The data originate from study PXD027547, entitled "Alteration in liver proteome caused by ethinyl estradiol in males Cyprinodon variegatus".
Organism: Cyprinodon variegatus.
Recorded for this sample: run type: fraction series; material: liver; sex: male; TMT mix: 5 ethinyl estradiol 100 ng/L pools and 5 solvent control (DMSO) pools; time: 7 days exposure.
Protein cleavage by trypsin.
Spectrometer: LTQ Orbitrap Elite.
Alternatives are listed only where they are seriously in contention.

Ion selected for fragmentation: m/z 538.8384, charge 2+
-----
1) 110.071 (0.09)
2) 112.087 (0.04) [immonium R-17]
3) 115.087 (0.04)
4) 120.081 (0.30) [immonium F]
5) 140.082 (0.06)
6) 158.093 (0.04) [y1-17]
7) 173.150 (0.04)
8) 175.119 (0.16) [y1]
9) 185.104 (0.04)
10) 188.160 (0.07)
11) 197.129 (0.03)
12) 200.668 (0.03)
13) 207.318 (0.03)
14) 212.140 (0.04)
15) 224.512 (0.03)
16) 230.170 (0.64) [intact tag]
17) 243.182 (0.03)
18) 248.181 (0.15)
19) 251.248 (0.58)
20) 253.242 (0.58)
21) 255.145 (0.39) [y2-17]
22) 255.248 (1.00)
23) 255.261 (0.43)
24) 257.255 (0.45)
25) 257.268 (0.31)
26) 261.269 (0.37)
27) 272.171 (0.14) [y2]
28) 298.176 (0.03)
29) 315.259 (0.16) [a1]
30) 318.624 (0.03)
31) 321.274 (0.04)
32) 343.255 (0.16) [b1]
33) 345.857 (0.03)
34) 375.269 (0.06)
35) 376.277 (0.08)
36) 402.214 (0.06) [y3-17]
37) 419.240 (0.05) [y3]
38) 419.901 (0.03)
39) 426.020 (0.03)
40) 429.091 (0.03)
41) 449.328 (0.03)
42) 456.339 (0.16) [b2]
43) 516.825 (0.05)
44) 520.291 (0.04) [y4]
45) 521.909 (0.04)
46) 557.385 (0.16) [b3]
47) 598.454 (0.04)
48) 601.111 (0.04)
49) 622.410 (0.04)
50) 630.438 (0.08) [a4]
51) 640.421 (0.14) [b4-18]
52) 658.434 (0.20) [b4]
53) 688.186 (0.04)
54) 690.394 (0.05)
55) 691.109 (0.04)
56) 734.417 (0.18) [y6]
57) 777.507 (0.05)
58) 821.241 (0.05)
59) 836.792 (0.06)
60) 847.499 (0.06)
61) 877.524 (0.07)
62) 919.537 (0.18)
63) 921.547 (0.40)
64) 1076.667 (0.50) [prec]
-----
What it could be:
- [+229.1629]-ILTTFPR - near certain
Precursor mass error: +2.8 ppm
Intensity explained: 37%
Bond coverage: 6 of 6
Neutral mass: 1075.662 Da